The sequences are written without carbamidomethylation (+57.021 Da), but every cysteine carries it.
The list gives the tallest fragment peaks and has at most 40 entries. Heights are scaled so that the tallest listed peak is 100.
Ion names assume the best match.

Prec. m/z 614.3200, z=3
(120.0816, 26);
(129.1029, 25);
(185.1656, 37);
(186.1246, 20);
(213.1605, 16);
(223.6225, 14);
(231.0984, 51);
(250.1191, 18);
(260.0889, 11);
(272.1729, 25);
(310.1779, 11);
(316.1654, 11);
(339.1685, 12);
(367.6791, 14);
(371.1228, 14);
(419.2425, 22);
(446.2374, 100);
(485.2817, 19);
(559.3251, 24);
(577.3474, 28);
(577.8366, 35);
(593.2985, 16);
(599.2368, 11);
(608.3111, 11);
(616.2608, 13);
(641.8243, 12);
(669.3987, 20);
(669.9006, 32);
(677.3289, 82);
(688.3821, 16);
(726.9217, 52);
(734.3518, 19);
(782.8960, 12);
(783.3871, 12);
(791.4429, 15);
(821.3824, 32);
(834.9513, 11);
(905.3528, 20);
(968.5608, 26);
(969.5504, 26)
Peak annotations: 446.2374 (y4) | 223.6225 (y4 2+) | 559.3251 (y5) | 688.3821 (y6) | 969.5504 (y9) | 485.2817 (y9 2+) | 577.8366 (y11 2+) | 669.9006 (y13 2+) | 726.9217 (y14 2+) | 791.4429 (y15 2+) | 834.9513 (y16 2+) | 260.0889 (b3) | 616.2608 (b6) | 641.8243 (b13 2+) | 371.1228 (b4-H2O) | 599.2368 (b6-NH3) | 608.3111 (precursor-H2O 3+)
First choice: DGSENLAGKPALQ[Deamidated]IPSSR
Posterior probability: 95%
Alternative assignments: DGSEN[Deamidated]LAGKPALQIPSSR 5%
Modified residues: deamidation on Q13
Molecular formula: C77H129N23O29
Calculated mass: 1839.9327 Da
Precursor mass error: +3.0 ppm
Intensity explained: 43%
Protein match: WAS/WASL-interacting protein family member 2 (WIPF2, Q8TF74)
Precursor neutral mass: 1839.938 Da
Residues the ladder does not order: D1-G2, G8-K9, P10-L12, P15-R18

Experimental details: Origin (species): Homo sapiens. Proteolysis: trypsin. Spectra were acquired by HCD fragmentation.